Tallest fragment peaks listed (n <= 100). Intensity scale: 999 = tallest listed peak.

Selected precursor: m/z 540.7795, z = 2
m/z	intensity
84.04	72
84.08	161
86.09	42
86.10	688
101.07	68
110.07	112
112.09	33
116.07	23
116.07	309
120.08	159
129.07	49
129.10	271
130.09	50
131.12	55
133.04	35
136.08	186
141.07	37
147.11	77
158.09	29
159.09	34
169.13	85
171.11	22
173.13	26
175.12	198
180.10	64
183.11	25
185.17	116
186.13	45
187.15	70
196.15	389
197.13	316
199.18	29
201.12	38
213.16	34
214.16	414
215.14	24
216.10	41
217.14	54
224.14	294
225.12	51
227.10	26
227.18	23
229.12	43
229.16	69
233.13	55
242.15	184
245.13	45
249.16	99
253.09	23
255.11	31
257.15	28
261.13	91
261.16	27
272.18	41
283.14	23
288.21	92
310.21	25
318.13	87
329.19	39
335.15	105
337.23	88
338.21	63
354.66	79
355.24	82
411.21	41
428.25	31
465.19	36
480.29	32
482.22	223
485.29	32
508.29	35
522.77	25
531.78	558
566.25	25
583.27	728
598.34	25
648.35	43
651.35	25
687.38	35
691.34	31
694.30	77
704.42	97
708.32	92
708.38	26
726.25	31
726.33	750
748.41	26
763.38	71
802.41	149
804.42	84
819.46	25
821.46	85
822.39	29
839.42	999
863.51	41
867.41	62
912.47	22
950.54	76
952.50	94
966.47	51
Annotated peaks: y(1) +R at 175.12 | y(2) +C(+57.02) at 335.15 | y(3) +F at 482.22 | y(4) +T at 583.27 | y(5) +E(+14.02) at 726.33 | y(6) +L at 839.42 | y(7) +L at 952.50 | b(2) +QL at 242.15 | b(3) +L at 355.24 | y(1)-NH3 at 158.09 | y(2)-NH3 at 318.13 | y(3)-NH3 at 465.19 | y(4)-NH3 at 566.25 | y(5)-H2O at 708.32 | y(5)-H2O^2+ at 354.66 | y(6)-NH3 at 822.39 | y(6)-H2O^2+ at 411.21 | b(2)-H2O at 224.14 | b(2)-NH3 at 225.12 | b(3)-H2O at 337.23 | b(3)-NH3 at 338.21 | b(4)-H2O at 480.29 | a(1) at 101.07 | a(2) at 214.16 | precursor-H2O^2+ at 531.78 | internal LL-CO at 199.18 | internal LL at 227.18 | internal LE(+14.02)-CO at 229.16 | internal LE(+14.02) at 257.15 | Imm-Q-NH3 at 84.04 | Imm-L/I at 86.10 | Imm-R-NH3 at 112.09 | Imm-F at 120.08 | Imm-C(cam) at 133.04
Rank 1: QLLE(+14.02)TFC(+57.02)R (confidence 90%)
Modified residues: methylation on E4 and carbamidomethylation on C7
Calculated mass: 1079.5434 Da
Precursor mass error: +1.0 ppm
Share of listed intensity explained: 58%
Bond coverage: 7 of 7
Protein: Glutamine--fructose-6-phosphate aminotransferase [isomerizing] (glmS, A0A1P8JKJ2)
Species: Prevotella intermedia
Residues the ladder does not order: none

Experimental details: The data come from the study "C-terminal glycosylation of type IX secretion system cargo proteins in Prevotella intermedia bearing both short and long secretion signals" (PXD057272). Sample from Prevotella intermedia ATCC 25611 = DSM 20706. Conditions of this sample: strain: ATCC 25611; medium: brain-heart infusion and tryptic soy broth with hemin, vitamin K and cysteine; time: 24 h growth. Cleavage enzyme: trypsin. Instrument for these spectra: Orbitrap Fusion Lumos.